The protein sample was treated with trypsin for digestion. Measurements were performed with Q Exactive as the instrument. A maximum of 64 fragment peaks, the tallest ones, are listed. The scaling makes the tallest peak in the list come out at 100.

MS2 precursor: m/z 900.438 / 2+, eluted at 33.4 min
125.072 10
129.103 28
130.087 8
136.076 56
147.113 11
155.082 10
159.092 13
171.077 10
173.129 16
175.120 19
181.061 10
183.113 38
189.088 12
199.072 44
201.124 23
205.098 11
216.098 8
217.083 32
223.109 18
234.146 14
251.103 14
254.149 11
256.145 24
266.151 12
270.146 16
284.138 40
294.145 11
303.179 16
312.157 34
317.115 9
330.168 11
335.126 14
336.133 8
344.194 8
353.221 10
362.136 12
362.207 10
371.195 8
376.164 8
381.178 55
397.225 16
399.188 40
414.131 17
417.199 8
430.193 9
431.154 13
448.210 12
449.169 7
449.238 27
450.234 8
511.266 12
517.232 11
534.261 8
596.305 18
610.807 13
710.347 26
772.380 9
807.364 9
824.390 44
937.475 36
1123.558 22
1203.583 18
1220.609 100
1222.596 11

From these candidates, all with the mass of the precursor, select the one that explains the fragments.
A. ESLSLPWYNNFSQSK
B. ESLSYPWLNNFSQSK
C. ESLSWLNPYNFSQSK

The answer is B.

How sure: 99%
Peak identities: {"147.113": "y1 +K", "234.146": "y2 +S", "362.207": "y3 +Q", "449.238": "y4 +S", "596.305": "y5 +F", "710.347": "y6 +N", "824.390": "y7 +N", "937.475": "y8 +L", "1123.558": "y9 +W", "1220.609": "y10 +P", "610.807": "y10^2+", "217.083": "b2 +ES", "330.168": "b3 +L", "417.199": "b4 +S", "129.103": "y1-18", "130.087": "y1-17", "344.194": "y3-18", "807.364": "y7-17", "1203.583": "y10-17", "199.072": "b2-18", "312.157": "b3-18", "399.188": "b4-18", "189.088": "a2", "173.129": "internal-SL-28", "183.113": "internal-SL-18", "201.124": "internal-SL", "216.098": "internal-SQ", "223.109": "internal-SY-28", "251.103": "internal-SY", "256.145": "internal-PW-28", "284.138": "internal-PW", "376.164": "internal-NNF", "397.225": "internal-PWL", "511.266": "internal-PWLN", "772.380": "internal-PWLNNF", "136.076": "immonium Y", "159.092": "immonium W"}